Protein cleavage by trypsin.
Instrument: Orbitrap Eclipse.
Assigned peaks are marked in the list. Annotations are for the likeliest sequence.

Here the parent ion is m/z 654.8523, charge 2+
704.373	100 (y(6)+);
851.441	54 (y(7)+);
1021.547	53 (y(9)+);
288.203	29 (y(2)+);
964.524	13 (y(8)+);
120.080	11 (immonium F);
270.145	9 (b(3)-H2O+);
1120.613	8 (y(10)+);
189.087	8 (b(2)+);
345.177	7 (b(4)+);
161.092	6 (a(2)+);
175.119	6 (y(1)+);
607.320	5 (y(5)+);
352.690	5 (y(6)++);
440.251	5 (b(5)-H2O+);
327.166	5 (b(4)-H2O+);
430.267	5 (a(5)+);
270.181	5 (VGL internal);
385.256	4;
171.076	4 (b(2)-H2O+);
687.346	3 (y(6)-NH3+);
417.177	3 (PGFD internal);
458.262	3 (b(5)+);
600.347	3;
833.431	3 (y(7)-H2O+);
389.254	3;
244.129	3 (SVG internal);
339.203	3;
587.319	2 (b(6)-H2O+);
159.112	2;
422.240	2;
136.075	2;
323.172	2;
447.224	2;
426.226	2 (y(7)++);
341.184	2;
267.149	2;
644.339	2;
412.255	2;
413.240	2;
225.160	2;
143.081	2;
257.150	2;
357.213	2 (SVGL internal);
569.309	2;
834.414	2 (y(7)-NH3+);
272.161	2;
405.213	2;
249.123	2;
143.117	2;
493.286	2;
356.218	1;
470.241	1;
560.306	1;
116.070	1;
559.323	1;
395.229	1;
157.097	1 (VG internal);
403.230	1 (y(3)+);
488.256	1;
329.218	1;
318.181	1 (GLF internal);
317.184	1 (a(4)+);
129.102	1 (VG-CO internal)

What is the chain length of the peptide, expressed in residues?
Number of residues: 12.

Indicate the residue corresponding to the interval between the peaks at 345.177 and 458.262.
The step is 113.085; leucine or isoleucine (L/I) has residue mass 113.084 and matches it.

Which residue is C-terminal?
R (arginine).

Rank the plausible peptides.
1. TSVGLFPGFDLR [very high]

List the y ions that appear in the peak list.
y1, y2, y3, y5, y6, y7, y8, y9 and y10.